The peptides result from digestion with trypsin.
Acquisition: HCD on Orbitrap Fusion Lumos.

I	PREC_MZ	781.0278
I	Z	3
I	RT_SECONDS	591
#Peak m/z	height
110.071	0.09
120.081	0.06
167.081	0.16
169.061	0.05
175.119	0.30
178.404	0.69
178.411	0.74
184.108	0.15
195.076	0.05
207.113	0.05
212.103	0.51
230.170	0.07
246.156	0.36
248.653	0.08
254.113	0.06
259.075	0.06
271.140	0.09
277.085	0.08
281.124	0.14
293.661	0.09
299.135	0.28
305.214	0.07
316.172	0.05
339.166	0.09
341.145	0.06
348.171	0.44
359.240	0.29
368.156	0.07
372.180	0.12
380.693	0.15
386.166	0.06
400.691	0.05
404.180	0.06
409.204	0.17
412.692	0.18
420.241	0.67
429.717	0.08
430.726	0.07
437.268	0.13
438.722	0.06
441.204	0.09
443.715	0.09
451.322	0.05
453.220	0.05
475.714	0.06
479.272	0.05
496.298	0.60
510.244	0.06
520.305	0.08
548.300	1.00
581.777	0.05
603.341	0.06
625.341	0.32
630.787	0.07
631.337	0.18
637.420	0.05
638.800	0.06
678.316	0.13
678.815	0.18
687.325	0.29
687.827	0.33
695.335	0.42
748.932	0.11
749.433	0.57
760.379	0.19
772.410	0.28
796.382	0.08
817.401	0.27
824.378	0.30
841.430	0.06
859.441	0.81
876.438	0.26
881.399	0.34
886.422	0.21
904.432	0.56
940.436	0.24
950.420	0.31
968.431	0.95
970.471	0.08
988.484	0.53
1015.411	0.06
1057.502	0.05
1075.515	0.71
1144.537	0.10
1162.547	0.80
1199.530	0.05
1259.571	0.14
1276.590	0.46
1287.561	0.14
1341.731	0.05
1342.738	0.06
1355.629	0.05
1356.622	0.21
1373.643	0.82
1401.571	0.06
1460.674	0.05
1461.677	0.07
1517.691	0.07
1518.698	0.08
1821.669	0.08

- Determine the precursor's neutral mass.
  The m/z less the proton mass (1.00728), all multiplied by 3, is 2340.062 Da.

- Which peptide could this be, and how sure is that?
  [TMTpro]-DQM[Oxidation]EGSPNSSESFEHIAR
Posterior probability: 99%
Other contenders: -

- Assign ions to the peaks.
  imm H (110.07); imm F (120.08); y1 (175.12); int. PN-CO (184.11); int. PN (212.10); y2 (246.16); y4^2+ (248.65); int. M[Oxidation]E-H2O (259.08); int. M[Oxidation]E (277.09); int. SPN-H2O (281.12); int. SPN (299.14); intact tag (305.21); y3 (359.24); int. SPNS (386.17); b1 (420.24); y4-NH3 (479.27); y4 (496.30); a2 (520.31); b2 (548.30); y10^2+ (581.78); y5 (625.34); b3-CH4SO (631.34); y11^2+ (638.80); y12-NH3^2+ (678.82); y12^2+ (687.33); y12^2+ isotope (687.83); b3 (695.34); b4-CH4SO (760.38); y6 (772.41); a4 (796.38); b5-CH4SO (817.40); b4 (824.38); y7-H2O (841.43); y7 (859.44); b5 (881.40); b6-CH4SO (904.43); a6 (940.44); b6-H2O (950.42); b6 (968.43); y8-H2O (970.47); y8 (988.48); y9-H2O (1057.50); y9 (1075.52); y10-H2O (1144.54); y10 (1162.55); y11-NH3 (1259.57); y11 (1276.59); y12-H2O (1355.63); y12-NH3 (1356.62); y12 (1373.64); y13 (1460.67); y13 isotope (1461.68); y14 (1517.69); y14 isotope (1518.70)

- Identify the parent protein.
  Protein PRRC2C (PRRC2C, Q9Y520), residues 774 to 791.